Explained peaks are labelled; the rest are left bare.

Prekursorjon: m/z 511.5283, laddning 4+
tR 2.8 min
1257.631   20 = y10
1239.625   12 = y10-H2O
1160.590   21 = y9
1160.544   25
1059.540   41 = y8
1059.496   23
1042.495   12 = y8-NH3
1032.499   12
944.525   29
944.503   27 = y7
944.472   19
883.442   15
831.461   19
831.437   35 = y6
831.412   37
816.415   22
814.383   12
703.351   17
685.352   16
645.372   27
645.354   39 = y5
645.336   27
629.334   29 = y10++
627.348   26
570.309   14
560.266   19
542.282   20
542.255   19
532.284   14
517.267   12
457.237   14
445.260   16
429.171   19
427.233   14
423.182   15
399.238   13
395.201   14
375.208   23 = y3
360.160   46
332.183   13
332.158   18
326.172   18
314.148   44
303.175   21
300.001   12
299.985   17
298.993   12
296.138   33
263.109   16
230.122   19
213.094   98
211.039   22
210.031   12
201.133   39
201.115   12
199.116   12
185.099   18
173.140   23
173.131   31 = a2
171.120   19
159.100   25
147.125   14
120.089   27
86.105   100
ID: SILPDFIPTDLWNRPMK - 90%
PTMs: none | Molecular formula: C95H147N23O25S | Monoisotopic mass: 2042.0659 Da | Bond coverage: 7 of 16 | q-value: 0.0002 | Protein match: Bifunctional DNA-directed RNA polymerase subunit beta-beta' (rpoBC, O25806) | Position in protein: 1957-1973

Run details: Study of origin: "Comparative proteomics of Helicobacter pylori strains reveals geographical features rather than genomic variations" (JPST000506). The sample: organism: Helicobacter pylori. Proteolysis: trypsin.